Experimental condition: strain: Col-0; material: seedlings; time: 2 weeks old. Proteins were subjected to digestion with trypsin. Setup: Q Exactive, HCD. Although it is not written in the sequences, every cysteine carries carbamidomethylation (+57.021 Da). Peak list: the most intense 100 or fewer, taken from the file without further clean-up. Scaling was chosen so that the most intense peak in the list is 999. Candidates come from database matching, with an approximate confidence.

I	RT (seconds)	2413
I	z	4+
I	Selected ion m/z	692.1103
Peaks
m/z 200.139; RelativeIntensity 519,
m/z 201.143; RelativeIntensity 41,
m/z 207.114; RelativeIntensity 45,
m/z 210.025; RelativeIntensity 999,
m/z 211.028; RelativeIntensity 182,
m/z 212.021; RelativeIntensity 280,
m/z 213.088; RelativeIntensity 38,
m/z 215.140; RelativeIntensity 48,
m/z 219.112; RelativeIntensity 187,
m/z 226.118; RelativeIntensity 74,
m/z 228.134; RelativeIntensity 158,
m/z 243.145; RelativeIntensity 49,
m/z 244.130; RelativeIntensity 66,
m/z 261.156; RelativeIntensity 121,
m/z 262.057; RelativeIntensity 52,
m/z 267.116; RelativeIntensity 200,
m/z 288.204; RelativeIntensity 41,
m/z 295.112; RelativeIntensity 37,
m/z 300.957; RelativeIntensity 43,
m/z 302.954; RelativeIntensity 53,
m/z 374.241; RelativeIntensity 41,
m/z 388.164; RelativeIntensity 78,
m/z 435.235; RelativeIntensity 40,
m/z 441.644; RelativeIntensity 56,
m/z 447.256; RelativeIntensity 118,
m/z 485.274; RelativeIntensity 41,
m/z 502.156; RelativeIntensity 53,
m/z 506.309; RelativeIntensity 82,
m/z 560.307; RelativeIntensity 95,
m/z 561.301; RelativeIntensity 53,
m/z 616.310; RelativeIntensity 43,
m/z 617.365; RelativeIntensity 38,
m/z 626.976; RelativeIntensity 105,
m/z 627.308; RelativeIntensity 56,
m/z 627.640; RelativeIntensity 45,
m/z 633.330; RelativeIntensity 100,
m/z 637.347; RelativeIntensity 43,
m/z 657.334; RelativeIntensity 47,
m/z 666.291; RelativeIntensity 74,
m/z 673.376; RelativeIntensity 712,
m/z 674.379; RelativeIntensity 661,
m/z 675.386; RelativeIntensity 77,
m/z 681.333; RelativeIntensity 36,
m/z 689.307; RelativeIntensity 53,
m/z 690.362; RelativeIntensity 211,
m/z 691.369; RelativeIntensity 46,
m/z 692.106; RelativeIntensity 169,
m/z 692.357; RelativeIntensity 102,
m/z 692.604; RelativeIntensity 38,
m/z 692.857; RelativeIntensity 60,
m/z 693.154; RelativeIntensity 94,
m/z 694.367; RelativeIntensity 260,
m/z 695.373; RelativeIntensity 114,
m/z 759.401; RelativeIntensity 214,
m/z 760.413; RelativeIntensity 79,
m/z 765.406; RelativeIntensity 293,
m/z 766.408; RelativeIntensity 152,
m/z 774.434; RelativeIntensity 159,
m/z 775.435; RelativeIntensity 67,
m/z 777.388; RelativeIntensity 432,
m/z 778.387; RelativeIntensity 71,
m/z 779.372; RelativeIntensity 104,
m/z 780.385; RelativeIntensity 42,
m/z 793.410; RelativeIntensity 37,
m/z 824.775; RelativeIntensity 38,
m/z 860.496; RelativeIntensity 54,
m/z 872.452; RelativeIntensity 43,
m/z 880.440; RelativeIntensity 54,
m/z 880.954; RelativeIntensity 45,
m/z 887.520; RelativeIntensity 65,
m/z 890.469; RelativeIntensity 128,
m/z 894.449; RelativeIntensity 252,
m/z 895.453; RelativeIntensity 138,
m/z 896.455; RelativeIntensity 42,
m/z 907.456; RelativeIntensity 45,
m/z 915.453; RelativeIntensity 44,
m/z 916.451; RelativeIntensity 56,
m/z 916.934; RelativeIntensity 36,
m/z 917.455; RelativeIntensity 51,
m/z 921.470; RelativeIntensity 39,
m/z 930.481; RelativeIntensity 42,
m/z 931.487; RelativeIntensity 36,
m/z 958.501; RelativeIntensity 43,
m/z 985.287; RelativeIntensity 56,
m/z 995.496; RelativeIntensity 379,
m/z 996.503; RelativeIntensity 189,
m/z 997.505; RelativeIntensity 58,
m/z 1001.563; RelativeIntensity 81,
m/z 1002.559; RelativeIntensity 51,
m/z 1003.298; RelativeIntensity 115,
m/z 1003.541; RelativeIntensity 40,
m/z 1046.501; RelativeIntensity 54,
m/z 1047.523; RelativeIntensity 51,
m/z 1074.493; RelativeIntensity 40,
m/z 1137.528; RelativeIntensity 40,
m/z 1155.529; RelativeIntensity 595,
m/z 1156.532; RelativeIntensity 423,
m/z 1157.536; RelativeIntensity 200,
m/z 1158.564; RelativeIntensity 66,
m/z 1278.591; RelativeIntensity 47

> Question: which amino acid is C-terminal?
K, lysine.

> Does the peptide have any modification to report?
No, none.

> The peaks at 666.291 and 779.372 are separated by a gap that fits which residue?
Gap 113.081: leucine or isoleucine (L/I), residue mass 113.084.

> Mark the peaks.
y6+ at 673.376; a2+ at 267.116; precursor++++ at 692.106; y7+ at 774.434; y2+ at 261.156; b15+++ at 626.976; b6+ at 779.372; precursor++++ isotope at 692.357; y5+ at 560.307; y9+ at 1001.563; b5+ at 666.291; y7+ isotope at 775.435; y2-NH3+ at 244.130; y8+ at 887.520; precursor++++ 3rd isotope at 692.857; b15+++ isotope at 627.308; y15++ at 880.440; y10-NH3++ at 561.301; y9+ isotope at 1002.559; y2-H2O+ at 243.145; b7+ at 907.456; b15+++ 2nd isotope at 627.640; y3+ at 374.241; y4-H2O+ at 485.274; y16-NH3++ at 921.470; precursor++++ 2nd isotope at 692.604; b2+ at 295.112

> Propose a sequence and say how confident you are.
  YMNKEIKVDEYITHNLTLGEINK	firm

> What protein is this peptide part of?
Alcohol dehydrogenase class-3 (ADH2, Q96533), residues 338 to 360 (not unique: other genes encoding it, 3).

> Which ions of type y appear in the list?
y2, y3, y5, y6, y7, y8, y9 and y15.

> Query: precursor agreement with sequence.
Referenced to the computed m/z of 692.1099, the error is +0.6 ppm.

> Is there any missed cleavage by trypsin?
The peptide has 2, after K4 and K7.